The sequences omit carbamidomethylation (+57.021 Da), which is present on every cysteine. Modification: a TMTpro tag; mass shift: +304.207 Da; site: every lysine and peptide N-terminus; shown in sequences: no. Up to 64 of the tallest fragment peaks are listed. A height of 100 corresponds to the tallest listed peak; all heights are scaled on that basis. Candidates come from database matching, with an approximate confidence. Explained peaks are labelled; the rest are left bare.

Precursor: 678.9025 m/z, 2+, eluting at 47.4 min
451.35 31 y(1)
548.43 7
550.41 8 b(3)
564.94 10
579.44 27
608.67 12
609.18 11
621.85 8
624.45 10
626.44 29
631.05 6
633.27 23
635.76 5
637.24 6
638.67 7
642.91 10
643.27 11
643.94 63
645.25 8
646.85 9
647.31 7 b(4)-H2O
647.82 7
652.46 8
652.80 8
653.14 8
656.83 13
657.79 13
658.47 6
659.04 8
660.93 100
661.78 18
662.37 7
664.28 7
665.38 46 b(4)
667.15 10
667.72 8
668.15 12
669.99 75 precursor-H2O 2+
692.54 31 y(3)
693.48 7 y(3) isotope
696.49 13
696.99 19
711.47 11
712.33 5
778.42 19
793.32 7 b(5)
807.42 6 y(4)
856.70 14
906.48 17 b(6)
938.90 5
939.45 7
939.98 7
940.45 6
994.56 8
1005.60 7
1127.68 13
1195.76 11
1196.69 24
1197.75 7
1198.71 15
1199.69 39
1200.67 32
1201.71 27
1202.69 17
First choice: GTSDQLK
Match confidence: probable, 85%
Modified residues: only the fixed ones
Molecular formula: C46[13C]14H103N11[15N]4O19
Precursor mass error: -0.1 ppm
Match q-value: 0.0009
Protein: ABC-type xenobiotic transporter (KY5_5100, A0A291QEY0)
Position in protein: 217-223
Organism: Streptomyces formicae
Observed mass: 1355.790 Da
Order not shown by the fragments: G1-S3

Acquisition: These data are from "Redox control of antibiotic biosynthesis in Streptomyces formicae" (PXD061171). The sample derives from Streptomyces formicae. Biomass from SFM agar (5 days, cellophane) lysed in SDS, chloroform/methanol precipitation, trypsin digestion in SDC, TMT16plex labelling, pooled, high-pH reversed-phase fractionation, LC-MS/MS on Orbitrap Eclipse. Proteins were subjected to digestion with trypsin. Spectra from Orbitrap Eclipse, fragmentation method CID. Low-resolution MS/MS; allow 0.5 m/z on fragment masses.